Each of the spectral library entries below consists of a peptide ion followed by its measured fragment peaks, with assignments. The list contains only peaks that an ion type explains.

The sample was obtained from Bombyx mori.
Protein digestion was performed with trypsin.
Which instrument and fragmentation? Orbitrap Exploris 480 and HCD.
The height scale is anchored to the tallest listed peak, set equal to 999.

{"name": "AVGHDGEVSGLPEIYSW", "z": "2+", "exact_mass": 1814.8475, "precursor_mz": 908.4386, "Mz": [159.093, 171.114, 195.089, 199.109, 205.099, 223.109, 227.104, 244.131, 249.161, 251.104, 274.121, 277.156, 292.131, 310.115, 337.200, 340.189, 364.191, 365.195, 437.184, 455.198, 480.224, 503.255, 511.752, 537.245, 550.269, 560.279, 568.284, 590.286, 624.803, 638.293, 648.272, 666.289, 737.363, 747.348, 765.359, 776.369, 794.377, 824.392, 834.383, 852.391, 891.403, 994.503, 1004.487, 1022.498, 1220.602, 1230.585, 1248.596, 1361.683, 1524.744], "abundance": [168, 78, 21, 159, 472, 94, 768, 25, 64, 137, 44, 48, 615, 37, 40, 397, 54, 65, 50, 90, 85, 89, 33, 36, 21, 30, 32, 68, 35, 49, 33, 202, 51, 36, 238, 31, 131, 36, 73, 173, 122, 229, 94, 999, 32, 24, 300, 141, 47], "ann": ["imm(W)", "b2", "internal-GH", "internal-PE-CO", "y1", "internal-YS-CO", "internal-PE", "internal-VSG", "internal-IY-CO", "internal-YS", "y2-H2O", "internal-IY", "y2", "internal-GHD", "a4", "internal-LPE", "internal-IYS", "b4", "y3-H2O", "y3", "b5", "internal-PEIY", "b11++", "b6", "y4-H2O", "b12++", "y4", "internal-PEIYS", "b13++", "a7", "b7-H2O", "b7", "a8", "b8-H2O", "b8", "y6-H2O", "y6", "a9", "b9-H2O", "b9", "b10-H2O", "a11", "b11-H2O", "b11", "a13", "b13-H2O", "b13", "b14", "b15"]}
Confidence: 99%

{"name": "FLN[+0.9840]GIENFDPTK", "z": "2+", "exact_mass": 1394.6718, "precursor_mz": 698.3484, "Mz": [147.114, 233.166, 248.163, 261.161, 286.142, 327.209, 345.216, 376.190, 433.213, 460.244, 559.269, 607.311, 615.810, 616.311, 704.336, 721.362, 832.392, 850.400, 963.478, 1020.508, 1117.532, 1118.514, 1135.535, 1248.621], "abundance": [235, 999, 110, 232, 146, 58, 677, 72, 81, 154, 115, 103, 61, 67, 243, 178, 72, 299, 91, 251, 69, 67, 530, 80], "ann": ["y1", "a2", "y2", "b2", "internal-LN[+0.9840]G", "y3-H2O", "y3", "b3", "b4", "y4", "y10-H2O++", "y5", "y11-H2O++", "y11-H2O++ 13C", "y6-NH3", "y6", "y7-H2O", "y7", "y8", "y9", "y10-H2O", "y10-NH3", "y10", "y11"]}
Confidence: 99%